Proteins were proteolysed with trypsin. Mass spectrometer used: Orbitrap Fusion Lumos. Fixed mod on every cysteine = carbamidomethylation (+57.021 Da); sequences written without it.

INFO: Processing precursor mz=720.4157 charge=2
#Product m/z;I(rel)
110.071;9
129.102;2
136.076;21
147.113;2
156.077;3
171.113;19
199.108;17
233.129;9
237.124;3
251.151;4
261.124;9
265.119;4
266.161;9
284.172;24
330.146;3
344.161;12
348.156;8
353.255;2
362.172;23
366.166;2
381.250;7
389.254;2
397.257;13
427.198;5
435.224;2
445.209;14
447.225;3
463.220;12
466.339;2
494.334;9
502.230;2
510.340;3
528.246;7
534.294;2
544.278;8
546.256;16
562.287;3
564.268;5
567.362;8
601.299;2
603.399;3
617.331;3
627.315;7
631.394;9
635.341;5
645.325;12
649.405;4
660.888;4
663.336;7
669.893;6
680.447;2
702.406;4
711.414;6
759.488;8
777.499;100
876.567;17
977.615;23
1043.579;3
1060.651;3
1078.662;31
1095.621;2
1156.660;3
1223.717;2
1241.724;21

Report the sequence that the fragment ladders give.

The precursor has m/z 720.4157 and charge 2+, which gives a neutral mass of 1438.817 Da.

y series from the C-terminal end, starting value H2O + H+ (19.018):
y1 147.113: +128.095 = K
y2 284.172: +137.059 = H
y3 397.257: +113.085 = L/I
y4 510.340: +113.083 = L/I
y5 567.362: +57.022 = G
y6 680.447: +113.085 = L/I
y7 777.499: +97.052 = P
y8 876.567: +99.068 = V
y9 977.615: +101.048 = T
y10 1078.662: +101.047 = T
y11 1241.724: +163.062 = Y
End of the y ladder to MH+: 198.10 = a gap (could be P + T, in either order)

Take a proton (1.007) as the start and read the b series from the N-terminus:
b2 199.108: +198.101 = a gap (could be P + T, in either order)
b3 362.172: +163.064 = Y
b4 463.220: +101.048 = T
b5 564.268: +101.048 = T
b6 663.336: +99.068 = V
b? 1043.579: +380.243 = an unread stretch
b? 1156.660: +113.081 = L/I
Remaining mass between the last b ion and MH+ - H2O: 265.15 = a gap (could be H + K, in either order)

What the steps support is [198.101 Da]YTTVPLGLLHK; they leave the rest open. L is written for L/I.

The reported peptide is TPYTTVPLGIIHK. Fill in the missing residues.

198.101: TP, 198.100 by calculation
Peptide mass: 1438.818 Da (calculated).

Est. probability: 99%
Explained peaks:
y7: 777.499
y10: 1078.662
y2: 284.172
b3: 362.172
y9: 977.615
y11: 1241.724
imm. Y: 136.076
a2: 171.113
y8: 876.567
b2: 199.108
b5-H2O: 546.256
b4-H2O: 445.209
y3: 397.257
b4: 463.220
b6-H2O: 645.325
b3-H2O: 344.161
internal-PY-CO: 233.129
y2-H2O: 266.161
internal-PLGII: 494.334
internal-PY: 261.124
internal-PLGIIH: 631.394
imm. H: 110.071
internal-YTT-H2O: 348.156
y5: 567.362
internal-PLGI: 381.250
b6: 663.336
y12²⁺: 669.893
p-H2O²⁺: 711.414
b5: 564.268
a6: 635.341
y12-H2O²⁺: 660.888
internal-IH: 251.151
internal-YT: 265.119
internal-PYTTV: 562.287
internal-YT-CO: 237.124
y10-H2O: 1060.651
b10: 1043.579
b11: 1156.660
y4: 510.340
y6: 680.447
internal-YTT: 366.166
y1: 147.113
y11-H2O: 1223.717
y7²⁺: 389.254
y1-H2O: 129.102
a4: 435.224